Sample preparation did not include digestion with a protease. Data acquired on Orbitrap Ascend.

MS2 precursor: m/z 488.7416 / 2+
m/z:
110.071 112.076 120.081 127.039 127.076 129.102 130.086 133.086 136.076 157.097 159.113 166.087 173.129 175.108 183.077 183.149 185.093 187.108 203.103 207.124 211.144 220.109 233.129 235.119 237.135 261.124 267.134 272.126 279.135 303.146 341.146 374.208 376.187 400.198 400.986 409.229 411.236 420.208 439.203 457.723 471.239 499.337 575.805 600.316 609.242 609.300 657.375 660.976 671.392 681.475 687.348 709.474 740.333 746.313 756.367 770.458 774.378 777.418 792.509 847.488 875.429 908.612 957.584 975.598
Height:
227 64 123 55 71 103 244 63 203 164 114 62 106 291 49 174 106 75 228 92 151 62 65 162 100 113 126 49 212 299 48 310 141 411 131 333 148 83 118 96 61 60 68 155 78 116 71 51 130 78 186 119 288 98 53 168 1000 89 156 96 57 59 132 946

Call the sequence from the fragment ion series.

The precursor at m/z 488.7416, charge 2+, has a neutral mass of 975.469 Da.

y ladder as read from the C-terminus, with water plus a proton (19.018) as the base:
y1 166.087: +147.069 = F
y2 303.146: +137.059 = H
y3 400.198: +97.052 = P
y5 600.316: +200.118 = a gap that could be L/I + S, or T + V
y6 687.348: +87.032 = S
y7 774.378: +87.030 = S
y8 875.429: +101.051 = T
MH+ exceeds the last y ion by 101.05, corresponding to T

Result: TTSS{200.118}PHF, incomplete where a mass is shown.

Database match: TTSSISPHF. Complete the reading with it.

- IS: calculated 200.116, observed 200.118
Total: 975.466 Da calculated, 975.469 Da from the precursor.

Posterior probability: 99%
Labelled peaks:
y1	166.09
y2	303.15
y3	400.20
y5	600.32
y6	687.35
y7	774.38
y8	875.43
b2	203.10
y7-H2O	756.37
b2-H2O	185.09
b3-H2O	272.13
a2	175.11
Imm-H	110.07
Imm-F	120.08